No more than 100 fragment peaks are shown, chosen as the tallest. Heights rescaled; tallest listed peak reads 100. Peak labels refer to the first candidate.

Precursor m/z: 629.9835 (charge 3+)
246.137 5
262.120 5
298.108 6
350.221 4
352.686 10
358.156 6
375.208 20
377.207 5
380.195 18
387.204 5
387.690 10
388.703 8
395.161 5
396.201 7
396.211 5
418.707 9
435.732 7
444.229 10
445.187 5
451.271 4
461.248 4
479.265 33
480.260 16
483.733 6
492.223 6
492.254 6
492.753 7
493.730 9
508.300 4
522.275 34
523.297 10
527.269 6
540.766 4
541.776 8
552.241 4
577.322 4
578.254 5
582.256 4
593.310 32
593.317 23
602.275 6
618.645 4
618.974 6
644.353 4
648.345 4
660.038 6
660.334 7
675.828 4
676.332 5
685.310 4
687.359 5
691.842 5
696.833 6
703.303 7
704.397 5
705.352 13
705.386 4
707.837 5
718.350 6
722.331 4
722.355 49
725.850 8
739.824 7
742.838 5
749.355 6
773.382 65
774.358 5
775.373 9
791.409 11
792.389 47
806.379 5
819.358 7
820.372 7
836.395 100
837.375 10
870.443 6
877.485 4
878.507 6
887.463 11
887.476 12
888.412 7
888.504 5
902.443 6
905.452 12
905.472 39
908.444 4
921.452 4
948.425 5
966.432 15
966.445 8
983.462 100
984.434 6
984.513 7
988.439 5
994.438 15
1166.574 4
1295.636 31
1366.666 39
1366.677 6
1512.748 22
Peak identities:
mz,ion
375.208,y3+ +PMK
522.275,y4+ +F
593.310,y5+ +A
722.355,y6+ +E
836.395,y7+ +N
418.707,y7++
983.462,y8+ +F
380.195,b3+ +EHI
479.265,b4+ +V
705.352,b6+ +PQ(+0.98)
792.389,b7+ +S
905.472,b8+ +L
1166.574,b10+ +FN
1295.636,b11+ +E
1366.666,b12+ +A
819.358,y7-NH3+
966.445,y8-NH3+
696.833,y12-NH3++
461.248,b4-H2O+
687.359,b6-H2O+
775.373,b7-NH3+
387.690,b7-H2O++
887.463,b8-H2O+
444.229,b8-H2O++
262.120,int. FN
350.221,int. HIV
Interpretation: EHIVPQ(+0.98)SLFNEAFPMK
Assignment confidence: 95%
Other possibilities: none
Mods: deamidation on Q6
Molecular formula: C87H130N20O25S
Error: +2.6 ppm
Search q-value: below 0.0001

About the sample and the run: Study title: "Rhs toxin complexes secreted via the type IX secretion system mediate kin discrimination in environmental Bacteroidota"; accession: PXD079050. Species of origin: Chryseobacterium nematophagum. Conditions of this sample: material: culture supernatant (secreted proteins); genotype: wild type; time: overnight culture; extract: TCA precipitation. Protein cleavage by trypsin. The mass spectrometer used for acquisition was timsTOF HT.